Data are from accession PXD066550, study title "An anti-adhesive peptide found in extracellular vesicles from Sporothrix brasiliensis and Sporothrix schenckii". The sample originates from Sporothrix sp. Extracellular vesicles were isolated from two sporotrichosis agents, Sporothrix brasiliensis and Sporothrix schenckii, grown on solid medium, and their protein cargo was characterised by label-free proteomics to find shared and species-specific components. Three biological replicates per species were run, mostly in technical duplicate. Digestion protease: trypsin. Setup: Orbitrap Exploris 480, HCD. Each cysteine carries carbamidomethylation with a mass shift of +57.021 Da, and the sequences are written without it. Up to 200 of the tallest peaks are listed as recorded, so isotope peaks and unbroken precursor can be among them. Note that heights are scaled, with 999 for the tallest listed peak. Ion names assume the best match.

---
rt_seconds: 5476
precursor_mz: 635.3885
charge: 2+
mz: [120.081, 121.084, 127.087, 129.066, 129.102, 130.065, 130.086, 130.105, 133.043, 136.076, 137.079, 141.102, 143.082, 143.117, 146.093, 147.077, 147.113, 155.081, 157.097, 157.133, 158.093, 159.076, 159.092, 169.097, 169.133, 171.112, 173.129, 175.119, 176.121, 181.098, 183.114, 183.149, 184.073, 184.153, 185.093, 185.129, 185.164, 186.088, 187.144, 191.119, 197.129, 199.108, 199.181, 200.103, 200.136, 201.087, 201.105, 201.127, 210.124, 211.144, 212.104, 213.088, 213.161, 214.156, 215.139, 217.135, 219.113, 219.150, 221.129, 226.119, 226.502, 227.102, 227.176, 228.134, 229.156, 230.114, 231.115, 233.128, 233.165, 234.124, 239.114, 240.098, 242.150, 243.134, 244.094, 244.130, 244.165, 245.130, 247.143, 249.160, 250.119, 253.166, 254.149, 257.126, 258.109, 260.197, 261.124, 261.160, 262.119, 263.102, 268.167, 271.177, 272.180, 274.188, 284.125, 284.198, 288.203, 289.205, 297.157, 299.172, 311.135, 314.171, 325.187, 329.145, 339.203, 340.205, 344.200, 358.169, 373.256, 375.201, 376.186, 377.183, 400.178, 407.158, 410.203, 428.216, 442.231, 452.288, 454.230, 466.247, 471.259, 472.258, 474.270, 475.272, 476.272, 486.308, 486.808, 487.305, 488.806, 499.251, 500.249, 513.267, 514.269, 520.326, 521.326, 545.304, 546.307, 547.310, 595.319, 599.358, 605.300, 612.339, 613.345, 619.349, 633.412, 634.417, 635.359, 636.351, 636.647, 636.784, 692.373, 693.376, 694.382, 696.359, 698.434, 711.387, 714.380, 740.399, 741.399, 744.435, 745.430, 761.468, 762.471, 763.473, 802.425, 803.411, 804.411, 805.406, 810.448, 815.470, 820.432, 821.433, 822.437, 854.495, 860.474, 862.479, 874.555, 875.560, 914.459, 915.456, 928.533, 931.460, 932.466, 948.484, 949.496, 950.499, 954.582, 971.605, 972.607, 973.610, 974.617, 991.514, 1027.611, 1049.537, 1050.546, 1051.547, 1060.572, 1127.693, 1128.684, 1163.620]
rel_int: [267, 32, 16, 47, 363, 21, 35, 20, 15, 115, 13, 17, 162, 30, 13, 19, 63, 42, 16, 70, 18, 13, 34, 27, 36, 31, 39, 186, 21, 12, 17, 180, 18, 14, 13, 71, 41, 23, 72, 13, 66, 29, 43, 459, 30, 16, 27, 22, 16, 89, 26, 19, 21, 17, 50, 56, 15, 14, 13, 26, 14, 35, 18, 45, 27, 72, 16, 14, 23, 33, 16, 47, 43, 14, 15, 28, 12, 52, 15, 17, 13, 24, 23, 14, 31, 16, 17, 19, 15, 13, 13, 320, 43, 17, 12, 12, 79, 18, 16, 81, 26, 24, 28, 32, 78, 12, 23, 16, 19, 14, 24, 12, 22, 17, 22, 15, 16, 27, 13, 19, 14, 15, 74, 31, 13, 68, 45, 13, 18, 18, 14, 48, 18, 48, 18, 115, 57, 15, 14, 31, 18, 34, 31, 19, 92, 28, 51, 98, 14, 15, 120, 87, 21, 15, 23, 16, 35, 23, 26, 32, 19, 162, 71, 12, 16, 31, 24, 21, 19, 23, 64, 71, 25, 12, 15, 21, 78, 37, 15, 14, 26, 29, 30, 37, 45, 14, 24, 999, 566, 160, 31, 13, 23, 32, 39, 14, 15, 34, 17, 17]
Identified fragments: 175.119 = y1, 274.188 = y2, 373.256 = y3, 520.326 = y4, 633.412 = y5, 761.468 = y6, 874.555 = y7, 971.605 = y8, 486.308 = y8(2+), 1127.693 = y10, 143.082 = b2, 200.103 = b3, 299.172 = b4, 158.093 = y1-NH3, 744.435 = y6-NH3, 954.582 = y8-NH3, 271.177 = a4, 228.134 = int(AGV), 254.149 = int(GVP), 325.187 = int(AGVP), 339.203 = int(PLQ), 452.288 = int(PLQL), 599.358 = int(PLQLF), 120.081 = imm. F, 121.084 = imm. F M+1, 176.121 = y1 M+1, 201.105 = b3 M+1, 272.180 = a4 M+1, 340.205 = int(PLQ) M+1, 486.808 = y8(2+) M+1, 521.326 = y4 M+1, 634.417 = y5 M+1, 762.471 = y6 M+1, 763.473 = y6 M+2, 875.560 = y7 M+1, 972.607 = y8 M+1, 973.610 = y8 M+2, 974.617 = y8 M+3
Suggested sequence: AAGVPLQLFVVR
Estimated confidence: 0.99
Mods: none
Formula: C60H100N16O14
Mass error: +1.5 ppm
Explained intensity: 46%
Backbone bonds with an ion: 10 of 11
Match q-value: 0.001